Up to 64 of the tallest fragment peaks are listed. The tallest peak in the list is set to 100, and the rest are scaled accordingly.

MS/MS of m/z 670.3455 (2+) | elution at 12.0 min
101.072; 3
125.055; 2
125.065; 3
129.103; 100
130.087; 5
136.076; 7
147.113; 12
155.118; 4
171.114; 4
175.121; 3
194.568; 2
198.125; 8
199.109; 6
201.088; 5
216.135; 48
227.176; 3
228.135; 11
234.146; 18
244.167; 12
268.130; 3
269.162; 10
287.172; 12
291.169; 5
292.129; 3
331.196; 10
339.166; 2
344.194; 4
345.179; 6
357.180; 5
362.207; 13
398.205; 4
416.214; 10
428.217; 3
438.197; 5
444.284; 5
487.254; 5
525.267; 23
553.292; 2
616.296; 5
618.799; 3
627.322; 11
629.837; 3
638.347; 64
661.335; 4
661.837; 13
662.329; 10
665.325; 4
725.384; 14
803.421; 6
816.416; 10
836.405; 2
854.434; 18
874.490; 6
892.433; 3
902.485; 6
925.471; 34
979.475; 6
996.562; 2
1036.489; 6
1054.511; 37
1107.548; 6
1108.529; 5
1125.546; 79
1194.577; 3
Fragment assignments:
m/z 147.113: y1+ +K
m/z 234.146: y2+ +S
m/z 291.169: y3+ +G
m/z 438.197: y4+ +M(ox)
m/z 665.325: y7+ +GAV
m/z 553.292: y12++
m/z 292.129: b3+ +YAG
m/z 803.421: b9+
m/z 902.485: b10+ +V
m/z 525.267: b11++ +M(ox)
m/z 129.103: y1-H2O+
m/z 130.087: y1-NH3+
m/z 216.135: y2-H2O+
m/z 874.490: a10+
m/z 638.347: prec-CH4SO++
m/z 661.335: prec-H2O++
m/z 661.837: prec-NH3++
m/z 228.135: int GGL
m/z 136.076: Y immonium
Best match: YAGRGGLGAVM(ox)GSK 0.99
Modified residues: oxidation on M11
Monoisotopic mass: 1338.6714 Da
Share of listed intensity explained: 46%
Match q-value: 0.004
From protein: Aldehyde:ferredoxin oxidoreductase (SAMN02745219_01163, A0A1M6EA57)
Location: 184-197

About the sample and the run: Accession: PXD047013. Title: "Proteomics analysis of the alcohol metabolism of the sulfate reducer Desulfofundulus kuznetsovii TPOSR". Sample organism: Desulfofundulus sp. TPOSR. Conditions of this sample: strain: TPOSR (DSM 110707); genome: GCF_011393055.1; material: cells; treatment: lactate (20 mM) as electron donor; time: mid-exponential phase. Proteins were digested with trypsin. Acquisition details: instrument Orbitrap Exploris 480, fragmentation HCD.